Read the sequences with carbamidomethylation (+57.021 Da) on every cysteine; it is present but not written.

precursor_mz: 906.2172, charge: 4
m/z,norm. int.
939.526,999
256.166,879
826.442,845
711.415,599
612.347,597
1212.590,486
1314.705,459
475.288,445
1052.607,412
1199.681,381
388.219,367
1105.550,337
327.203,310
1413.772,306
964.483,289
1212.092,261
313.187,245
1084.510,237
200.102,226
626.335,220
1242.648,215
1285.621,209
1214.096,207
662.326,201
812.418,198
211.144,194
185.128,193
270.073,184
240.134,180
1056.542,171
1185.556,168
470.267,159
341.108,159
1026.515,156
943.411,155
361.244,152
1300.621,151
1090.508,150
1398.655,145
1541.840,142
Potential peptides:
* AALAQYTEKYEEALQDKQQVDFLLDVHNTIK [strong, 90%]
Modifications: none | Elemental formula: C162H253N41O53 | Calculated monoisotopic mass: 3620.8362 Da | Bonds covered: 14 of 30 | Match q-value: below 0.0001 | Source protein: Peptidase families S8 and S53, subtilisin, kexin, sedolisin (Fjoh_1190, A5FKP7) | Taxon: Flavobacterium johnsoniae | Measured neutral mass: 3620.840 Da | Order taken from the database: A1-L3, Y6-Q18, T29-K31
Peak identities: 361.244 (y3); 475.288 (y4); 612.347 (y5); 711.415 (y6); 826.442 (y7); 939.526 (y8); 470.267 (y8²⁺); 1052.607 (y9); 1199.681 (y10); 1314.705 (y11); 1413.772 (y12); 1541.840 (y13); 1056.542 (y26³⁺); 256.166 (b3); 327.203 (b4); 1212.092 (b21²⁺); 1285.621 (b22²⁺); 185.128 (int. AL); 200.102 (int. AQ); 313.187 (int. LAQ); 1212.590 (b21²⁺+i)

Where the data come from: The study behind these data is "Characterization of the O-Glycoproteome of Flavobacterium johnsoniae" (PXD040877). Species: Flavobacterium johnsoniae UW101. Sample details: strain: UW101; extract: SDS-PAGE gel bands, trypsin digest. Proteins were digested with trypsin. Mass spectrometer used: Orbitrap Fusion Lumos.